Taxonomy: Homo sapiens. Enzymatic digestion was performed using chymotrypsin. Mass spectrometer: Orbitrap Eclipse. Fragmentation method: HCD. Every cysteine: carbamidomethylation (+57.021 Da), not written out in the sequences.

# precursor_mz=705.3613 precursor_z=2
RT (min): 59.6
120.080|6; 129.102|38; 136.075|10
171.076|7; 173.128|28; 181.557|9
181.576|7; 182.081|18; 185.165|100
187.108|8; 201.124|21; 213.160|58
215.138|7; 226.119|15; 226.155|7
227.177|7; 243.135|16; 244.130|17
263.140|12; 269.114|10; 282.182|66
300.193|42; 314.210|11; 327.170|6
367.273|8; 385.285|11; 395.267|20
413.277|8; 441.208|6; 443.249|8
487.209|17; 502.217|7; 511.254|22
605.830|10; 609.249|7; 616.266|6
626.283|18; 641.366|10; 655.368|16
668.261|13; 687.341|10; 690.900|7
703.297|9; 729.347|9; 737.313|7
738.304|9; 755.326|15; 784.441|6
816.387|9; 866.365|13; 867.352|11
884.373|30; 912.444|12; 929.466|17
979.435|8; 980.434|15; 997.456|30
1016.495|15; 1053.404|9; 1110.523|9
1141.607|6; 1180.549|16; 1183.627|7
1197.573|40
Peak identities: y1+ +Y at 182.08; y2+ +S at 269.11; y4+ +KN at 511.25; y5+ +D at 626.28; y6+ +E at 755.33; y7+ +E at 884.37; y8+ +I at 997.46; y9+ +I at 1110.52; y10+ +S at 1197.57; b2+ +IV at 213.16; b3+ +S at 300.19; b4+ +I at 413.28; b7+ +IEE at 784.44; b10+ +DKN at 1141.61; y5-NH3+ at 609.25; y6-H2O+ at 737.31; y6-NH3+ at 738.30; y7-H2O+ at 866.37; y7-NH3+ at 867.35; y8-H2O+ at 979.44; y8-NH3+ at 980.43; y10-NH3+ at 1180.55; b3-H2O+ at 282.18; b4-H2O+ at 395.27; b11-H2O++ at 605.83; a2+ at 185.17; a4+ at 385.29; int(SI-CO) at 173.13; int(VS) at 187.11; int(SI) at 201.12; int(IE-CO) at 215.14; int(II) at 227.18; int(IE) at 243.14; int(DK) at 244.13; int(SII) at 314.21; int(SIIE) at 443.25; int(IEED) at 487.21; int(EEDK) at 502.22; Y immonium at 136.08
Candidate peptides: {"IVSIIEEDKNSY": "99%"}
Formula: C62H100N14O23 | Calculated mass: 1408.7086 Da | Matched intensity: 74% | Neutral mass: 1408.708 Da | Residues the ladder does not order: I1-V2, K9-N10